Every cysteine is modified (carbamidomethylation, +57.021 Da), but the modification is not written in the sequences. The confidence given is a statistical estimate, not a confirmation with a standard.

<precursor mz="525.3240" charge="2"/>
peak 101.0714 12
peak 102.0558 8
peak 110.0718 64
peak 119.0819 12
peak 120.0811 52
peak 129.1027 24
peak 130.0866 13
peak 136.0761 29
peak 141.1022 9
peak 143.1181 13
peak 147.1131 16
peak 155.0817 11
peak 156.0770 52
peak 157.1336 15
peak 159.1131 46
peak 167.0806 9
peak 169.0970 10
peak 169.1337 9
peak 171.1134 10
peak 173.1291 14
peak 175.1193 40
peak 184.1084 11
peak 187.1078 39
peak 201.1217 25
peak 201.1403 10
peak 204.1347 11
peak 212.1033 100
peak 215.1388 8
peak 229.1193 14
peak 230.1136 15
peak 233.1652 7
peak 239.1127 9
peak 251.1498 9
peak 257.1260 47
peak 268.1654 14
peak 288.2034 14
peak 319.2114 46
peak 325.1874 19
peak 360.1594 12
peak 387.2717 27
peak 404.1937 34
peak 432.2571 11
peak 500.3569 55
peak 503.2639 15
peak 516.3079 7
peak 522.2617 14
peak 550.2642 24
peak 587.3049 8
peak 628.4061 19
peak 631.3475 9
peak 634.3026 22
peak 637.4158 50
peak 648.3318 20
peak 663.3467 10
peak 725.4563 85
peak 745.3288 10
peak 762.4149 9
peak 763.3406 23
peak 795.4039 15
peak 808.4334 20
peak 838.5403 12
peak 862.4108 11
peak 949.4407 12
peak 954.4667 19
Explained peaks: y1-H2O at 129.1027, y1-NH3 at 130.0866, y1 at 147.1131, a2 at 184.1084, y2-NH3 at 187.1078, y2 at 204.1347, b2 at 212.1033, b3 at 325.1874, y6 at 628.4061, y7 at 725.4563, y8 at 838.5403
Proposed peptide: PNLPPLTIGK (99%)
Molecular formula: C49H84N12O13
Explained intensity: 25%
Cleavages seen: 5 of 9
Organism: Gallus gallus
Peptide ends: one end was not made by the enzyme
Residues the ladder does not order: P1-N2, P5-I8

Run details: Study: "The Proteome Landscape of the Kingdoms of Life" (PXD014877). The digest was prepared with trypsin. Which instrument and fragmentation? Q Exactive and HCD.